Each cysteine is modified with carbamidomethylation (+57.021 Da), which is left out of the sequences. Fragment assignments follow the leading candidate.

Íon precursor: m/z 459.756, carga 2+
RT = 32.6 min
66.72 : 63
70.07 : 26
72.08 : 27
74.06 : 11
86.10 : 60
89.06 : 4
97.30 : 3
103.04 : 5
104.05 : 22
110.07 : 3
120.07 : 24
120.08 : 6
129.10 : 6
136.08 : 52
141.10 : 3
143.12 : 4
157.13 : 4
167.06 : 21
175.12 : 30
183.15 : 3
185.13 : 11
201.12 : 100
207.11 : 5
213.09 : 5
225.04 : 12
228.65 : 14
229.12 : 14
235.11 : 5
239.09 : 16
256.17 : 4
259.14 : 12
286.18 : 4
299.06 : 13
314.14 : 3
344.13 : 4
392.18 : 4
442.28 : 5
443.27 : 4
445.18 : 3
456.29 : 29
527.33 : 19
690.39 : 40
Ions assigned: y1 +R at 175.12, y4 +PLA at 456.29, y4++ at 228.65, y5 +A at 527.33, y6 +Y at 690.39, b2 +DI at 229.12, b3 +Y at 392.18, a2 at 201.12, int LA-CO at 157.13, int LA at 185.13, int YA-CO at 207.11, int YA at 235.11, imm P at 70.07, imm L/I at 86.10, imm Y at 136.08
Candidate sequences:
#1 DIYAPLAR [near certain]
Monoisotopic mass: 917.4971 Da
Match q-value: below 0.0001
Protein's organism: Caulobacter vibrioides

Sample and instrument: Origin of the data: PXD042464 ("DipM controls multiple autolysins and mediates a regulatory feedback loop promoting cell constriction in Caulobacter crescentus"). In terms of species, the sample is from Caulobacter vibrioides. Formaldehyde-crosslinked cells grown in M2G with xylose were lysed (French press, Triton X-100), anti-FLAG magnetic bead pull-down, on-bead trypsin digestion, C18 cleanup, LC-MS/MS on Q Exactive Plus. Experimental condition: strain: NA1000 derivative; material: cells; extract: anti-FLAG co-immunoprecipitation after formaldehyde crosslinking. Cleaved with trypsin. Peptides were fragmented with HCD and the spectra were recorded on Q Exactive Plus.